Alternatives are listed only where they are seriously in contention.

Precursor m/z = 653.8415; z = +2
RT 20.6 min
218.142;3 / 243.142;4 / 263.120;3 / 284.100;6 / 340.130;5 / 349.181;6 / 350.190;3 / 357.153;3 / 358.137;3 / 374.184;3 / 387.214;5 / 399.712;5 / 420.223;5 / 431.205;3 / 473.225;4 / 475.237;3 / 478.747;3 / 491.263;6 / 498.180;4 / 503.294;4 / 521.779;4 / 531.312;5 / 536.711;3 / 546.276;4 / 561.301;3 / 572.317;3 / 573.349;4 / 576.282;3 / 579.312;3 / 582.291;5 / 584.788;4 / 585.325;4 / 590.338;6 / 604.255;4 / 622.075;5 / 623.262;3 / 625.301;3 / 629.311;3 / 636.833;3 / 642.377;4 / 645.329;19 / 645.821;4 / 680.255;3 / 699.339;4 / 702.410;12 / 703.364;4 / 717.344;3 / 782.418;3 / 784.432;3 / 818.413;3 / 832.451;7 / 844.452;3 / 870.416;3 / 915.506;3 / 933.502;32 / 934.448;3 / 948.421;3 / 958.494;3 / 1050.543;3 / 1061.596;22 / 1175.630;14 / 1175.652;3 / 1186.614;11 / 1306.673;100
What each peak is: 420.223 is y4 | 491.263 is y5 | 590.338 is y6 | 832.451 is y8 | 933.502 is y9 | 1061.596 is y10 | 531.312 is y10(2+) | 1175.652 is y11 | 374.184 is b3 | 475.237 is b4 | 958.494 is b9 | 915.506 is y9-H2O | 579.312 is y11-H2O(2+) | 357.153 is b3-NH3 | 699.339 is b6-H2O | 399.712 is b7-H2O(2+) | 645.329 is precursor-NH3(2+) | 1306.673 is precursor
Match: MNKTELVAAMAK (firm)
PTMs: none
Chemical formula: C55H99N15O17S2
Calculated monoisotopic mass: 1305.6785 Da
Precursor mass error: -7.7 ppm
Backbone bonds with an ion: 8 of 11
Neutral mass: 1305.668 Da
Stretches of unproven order: E5-L6, M10-K12

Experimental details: The enzyme used for digestion was trypsin.